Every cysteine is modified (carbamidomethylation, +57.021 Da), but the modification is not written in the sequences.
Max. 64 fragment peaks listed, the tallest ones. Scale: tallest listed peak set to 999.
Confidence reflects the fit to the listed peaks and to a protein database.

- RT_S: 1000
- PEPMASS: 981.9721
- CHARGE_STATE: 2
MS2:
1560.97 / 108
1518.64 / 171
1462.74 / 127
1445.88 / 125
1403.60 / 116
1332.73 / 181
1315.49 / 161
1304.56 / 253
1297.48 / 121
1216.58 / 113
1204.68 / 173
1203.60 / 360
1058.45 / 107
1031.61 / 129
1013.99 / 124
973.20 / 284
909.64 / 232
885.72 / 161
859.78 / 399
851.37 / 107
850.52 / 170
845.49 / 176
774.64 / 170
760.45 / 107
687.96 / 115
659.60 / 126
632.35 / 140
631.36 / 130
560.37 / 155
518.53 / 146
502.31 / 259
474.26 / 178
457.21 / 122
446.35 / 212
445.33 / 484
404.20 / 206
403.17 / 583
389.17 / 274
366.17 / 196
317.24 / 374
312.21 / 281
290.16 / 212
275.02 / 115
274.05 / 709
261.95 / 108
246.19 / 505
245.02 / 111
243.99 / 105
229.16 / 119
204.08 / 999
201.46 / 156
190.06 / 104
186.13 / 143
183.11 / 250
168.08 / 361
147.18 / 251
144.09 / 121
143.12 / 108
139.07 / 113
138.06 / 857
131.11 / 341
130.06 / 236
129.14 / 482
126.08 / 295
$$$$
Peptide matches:
* LCEVEEGDKEDVDKAVK | 99%
Modified residues: only the fixed ones
Calculated mass: 1961.9252 Da
Share of listed intensity explained: 43%
Backbone bonds with an ion: 11 of 16
Residues the ladder does not order: L1-C2, G7-D8, K9-D11, A15-V16
Identified fragments: 129.14 = y1-H2O, 147.18 = y1, 229.16 = y2-NH3, 246.19 = y2 or a2, 274.05 = b2, 317.24 = y3, 403.17 = b3, 404.20 = b3 iso1, 445.33 = y4, 474.26 = a4, 502.31 = b4, 560.37 = y5, 631.36 = b5, 760.45 = b6, 845.49 = y15++, 973.20 = prec-H2O++, 1031.61 = y9, 1203.60 = y11, 1204.68 = y11 iso1, 1304.56 = b11, 1332.73 = y12, 1403.60 = b12, 1518.64 = b13

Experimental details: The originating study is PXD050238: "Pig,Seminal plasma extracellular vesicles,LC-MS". This sample is of Sus scrofa domesticus origin. Conditions of this sample: strain: Yorkshire; material: seminal plasma extracellular vesicles; extract: ultracentrifugation-isolated vesicles, urea lysis, FASP trypsin digest. Digestion: trypsin. The instrument was Orbitrap Fusion, and the fragmentation method was HCD. Low-resolution MS/MS; allow 0.5 m/z on fragment masses.